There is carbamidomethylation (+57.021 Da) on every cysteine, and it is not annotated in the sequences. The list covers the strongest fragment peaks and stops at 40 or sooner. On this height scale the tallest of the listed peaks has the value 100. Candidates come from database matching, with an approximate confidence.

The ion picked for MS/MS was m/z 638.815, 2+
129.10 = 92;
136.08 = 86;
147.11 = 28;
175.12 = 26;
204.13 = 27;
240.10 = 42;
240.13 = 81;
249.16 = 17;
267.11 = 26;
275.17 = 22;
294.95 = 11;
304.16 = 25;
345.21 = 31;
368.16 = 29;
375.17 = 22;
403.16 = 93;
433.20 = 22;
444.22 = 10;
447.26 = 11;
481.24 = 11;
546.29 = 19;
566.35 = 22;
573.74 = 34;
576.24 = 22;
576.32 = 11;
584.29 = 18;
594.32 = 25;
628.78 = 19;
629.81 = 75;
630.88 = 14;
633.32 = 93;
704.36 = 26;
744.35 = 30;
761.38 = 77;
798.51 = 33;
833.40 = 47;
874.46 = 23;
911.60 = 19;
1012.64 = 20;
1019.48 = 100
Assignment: EKWEQETAAGK, probability 99%
PTMs: none | Elemental formula: C55H85N15O20 | Monoisotopic mass: 1275.6095 Da | Intensity explained: 36% | Bonds covered: 7 of 10 | Source protein: Smoothelin-like protein 2 (SMTNL2, Q2TAL5) | Precursor neutral mass: 1275.615 Da | Order taken from the database: E1-K2, Q5-E6, T7-A8
Peak labels: y9 1019.48, y1-H2O 129.10, b2-H2O 240.13, precursor-H2O++ 629.81, y8 833.40, y1 147.11, y2 204.13, y7 704.36, y3 275.17, y5 447.26, b3 444.22

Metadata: Derived from Homo sapiens. Peptide fragmentation: HCD.